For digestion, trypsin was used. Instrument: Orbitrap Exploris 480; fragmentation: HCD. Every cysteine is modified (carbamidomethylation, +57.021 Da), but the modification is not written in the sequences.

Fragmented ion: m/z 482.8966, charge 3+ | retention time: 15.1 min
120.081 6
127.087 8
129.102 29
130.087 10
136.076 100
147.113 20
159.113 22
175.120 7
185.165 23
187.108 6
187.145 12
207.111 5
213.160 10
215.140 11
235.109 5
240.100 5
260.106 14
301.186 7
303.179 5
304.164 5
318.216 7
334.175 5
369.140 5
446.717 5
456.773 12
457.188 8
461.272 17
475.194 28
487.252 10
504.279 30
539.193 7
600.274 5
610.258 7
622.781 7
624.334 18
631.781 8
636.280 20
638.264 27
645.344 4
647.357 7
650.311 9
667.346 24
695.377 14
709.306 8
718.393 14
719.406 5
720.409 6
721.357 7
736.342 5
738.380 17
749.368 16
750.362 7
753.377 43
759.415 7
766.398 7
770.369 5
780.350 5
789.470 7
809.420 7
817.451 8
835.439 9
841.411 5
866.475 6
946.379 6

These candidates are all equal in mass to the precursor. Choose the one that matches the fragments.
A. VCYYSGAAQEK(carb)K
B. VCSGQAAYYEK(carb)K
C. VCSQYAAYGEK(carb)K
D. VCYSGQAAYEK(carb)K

Which one? C, VCSQYAAYGEK(carb)K. Matched fragment ions of the b and y series: 3 for A, 3 for B, 12 for C and 3 for D.

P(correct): 0.90
Fragment annotation:
136.08,immonium Y
504.28,y4
129.10,y1-H2O
475.19,b4
638.26,b5
667.35,y5
147.11,y1
738.38,y6
260.11,b2
130.09,y1-NH3
487.25,y4-NH3
650.31,y5-NH3
457.19,b4-H2O
709.31,b6
809.42,y7
539.19,internal CSQY
301.19,y2-NH3
721.36,y6-NH3
318.22,y2
235.11,internal YA
334.18,y5^2
780.35,b7